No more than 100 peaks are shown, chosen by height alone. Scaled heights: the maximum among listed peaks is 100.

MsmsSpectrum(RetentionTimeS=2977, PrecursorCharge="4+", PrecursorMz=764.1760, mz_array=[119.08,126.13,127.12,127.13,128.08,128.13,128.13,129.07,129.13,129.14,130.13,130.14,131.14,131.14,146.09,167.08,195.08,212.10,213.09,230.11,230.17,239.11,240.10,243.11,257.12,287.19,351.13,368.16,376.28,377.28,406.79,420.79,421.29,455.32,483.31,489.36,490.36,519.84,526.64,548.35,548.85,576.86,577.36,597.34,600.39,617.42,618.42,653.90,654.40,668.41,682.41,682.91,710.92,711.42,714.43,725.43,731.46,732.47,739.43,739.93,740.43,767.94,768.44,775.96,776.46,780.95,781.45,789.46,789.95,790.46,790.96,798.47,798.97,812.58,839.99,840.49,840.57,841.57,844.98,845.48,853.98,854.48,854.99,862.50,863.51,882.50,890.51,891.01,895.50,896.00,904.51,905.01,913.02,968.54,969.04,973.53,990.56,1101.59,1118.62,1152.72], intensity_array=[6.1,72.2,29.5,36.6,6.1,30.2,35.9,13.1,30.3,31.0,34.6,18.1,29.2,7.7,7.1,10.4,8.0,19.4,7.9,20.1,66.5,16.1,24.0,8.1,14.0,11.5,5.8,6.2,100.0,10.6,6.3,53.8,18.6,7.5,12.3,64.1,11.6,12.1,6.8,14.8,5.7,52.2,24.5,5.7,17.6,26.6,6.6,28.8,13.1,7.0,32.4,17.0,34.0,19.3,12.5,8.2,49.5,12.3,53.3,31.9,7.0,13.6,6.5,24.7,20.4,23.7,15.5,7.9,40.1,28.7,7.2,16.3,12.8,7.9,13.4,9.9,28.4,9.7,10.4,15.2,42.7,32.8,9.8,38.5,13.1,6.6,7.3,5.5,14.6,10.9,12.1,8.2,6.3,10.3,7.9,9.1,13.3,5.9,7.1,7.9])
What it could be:
- [TMT6plex]-GPVK[TMT6plex]PTGGPGGGGTQTQQQMNQLK[TMT6plex] (prob. 0.99)
Formula: C122[13C]12H224N35[15N]3O40S | Mass error: +1.7 ppm | Share of listed intensity explained: 85% | Bonds covered: 20 of 23 | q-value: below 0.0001 | From protein: Probable ATP-dependent RNA helicase DDX6 (DDX6, P26196) | Observed mass: 3052.675 Da | Order taken from the database: P2-V3, P5-T6, P9-G10
Fragment ions:
y1: 376.28
y2: 489.36
y3: 617.42
y4: 731.46
y5: 862.50
y6: 990.56
y7: 1118.62
b1: 287.19
b3: 483.31
b4: 840.57
b4^2+: 420.79
b6^2+: 519.84
b7^2+: 548.35
b8: 1152.72
b8^2+: 576.86
b10^2+: 653.90
b11^2+: 682.41
b12^2+: 710.92
b13^2+: 739.43
b14^2+: 789.95
b15^2+: 853.98
b16^2+: 904.51
b17^2+: 968.54
y3-NH3: 600.39
y4-NH3: 714.43
y5-NH3: 845.48
y6-NH3: 973.53
y7-NH3: 1101.59
b14-H2O^2+: 780.95
b15-H2O^2+: 844.98
b16-H2O^2+: 895.50
a3: 455.32
a4: 812.58
internal GGP: 212.10
internal TQ: 230.11
internal NQ: 243.11
internal QQ: 257.12
tag ion: 230.17
tag reporter: 126.13
tag reporter: 127.12
tag reporter: 127.13
tag reporter: 128.13
tag reporter: 128.13
tag reporter: 129.13
tag reporter: 129.14
tag reporter: 130.13
tag reporter: 130.14
tag reporter: 131.14
tag reporter: 131.14
y1 isotope: 377.28
b4^2+ isotope: 421.29
y2 isotope: 490.36
b7^2+ isotope: 548.85
b8^2+ isotope: 577.36
y3 isotope: 618.42
b10^2+ isotope: 654.40
b11^2+ isotope: 682.91
b12^2+ isotope: 711.42
y4 isotope: 732.47
b13^2+ isotope: 739.93
b13^2+ 2nd isotope: 740.43
b14-H2O^2+ isotope: 781.45
b14^2+ isotope: 790.46
b14^2+ 2nd isotope: 790.96
b4 isotope: 841.57
b15^2+ isotope: 854.48
b15^2+ 2nd isotope: 854.99
y5 isotope: 863.51
b16-H2O^2+ isotope: 896.00
b16^2+ isotope: 905.01
b17^2+ isotope: 969.04

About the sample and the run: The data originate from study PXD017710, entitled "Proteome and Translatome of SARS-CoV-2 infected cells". The origin of the sample is Homo sapiens. Sample conditions: run type: fraction series; material: cells; fraction: 7. Proteins were cut into peptides with trypsin. MS/MS on Q Exactive HF, fragmentation by HCD.